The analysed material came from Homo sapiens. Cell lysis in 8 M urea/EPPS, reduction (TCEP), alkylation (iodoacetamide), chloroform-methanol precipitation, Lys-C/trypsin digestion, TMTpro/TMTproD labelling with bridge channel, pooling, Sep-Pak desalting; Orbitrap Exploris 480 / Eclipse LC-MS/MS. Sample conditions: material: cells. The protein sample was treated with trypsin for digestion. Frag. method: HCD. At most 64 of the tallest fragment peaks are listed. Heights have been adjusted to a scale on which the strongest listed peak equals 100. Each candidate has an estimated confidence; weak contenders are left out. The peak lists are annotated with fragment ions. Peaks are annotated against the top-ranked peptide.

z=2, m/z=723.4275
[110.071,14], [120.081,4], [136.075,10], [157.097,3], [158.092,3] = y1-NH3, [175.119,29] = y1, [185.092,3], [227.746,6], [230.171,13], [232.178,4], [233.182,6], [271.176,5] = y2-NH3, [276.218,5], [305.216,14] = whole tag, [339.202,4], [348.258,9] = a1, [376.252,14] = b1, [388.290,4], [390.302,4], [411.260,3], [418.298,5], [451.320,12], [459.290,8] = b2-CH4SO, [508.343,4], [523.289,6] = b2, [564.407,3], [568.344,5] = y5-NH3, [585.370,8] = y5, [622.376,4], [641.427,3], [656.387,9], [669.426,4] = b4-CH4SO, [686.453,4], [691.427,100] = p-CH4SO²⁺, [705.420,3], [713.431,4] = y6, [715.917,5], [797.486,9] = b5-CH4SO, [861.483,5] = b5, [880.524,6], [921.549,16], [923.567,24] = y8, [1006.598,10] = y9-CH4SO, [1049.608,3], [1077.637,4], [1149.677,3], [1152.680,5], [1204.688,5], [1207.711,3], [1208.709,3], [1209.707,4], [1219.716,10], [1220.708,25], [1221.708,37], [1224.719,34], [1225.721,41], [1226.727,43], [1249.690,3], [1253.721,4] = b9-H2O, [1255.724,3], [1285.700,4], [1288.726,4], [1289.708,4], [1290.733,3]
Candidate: (tmtpro)-AM(ox)PLQPSILR, probability 99%
PTMs: a TMTpro tag on the N-terminus and oxidation on M2; Matched intensity: 40%; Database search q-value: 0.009; Species: Homo sapiens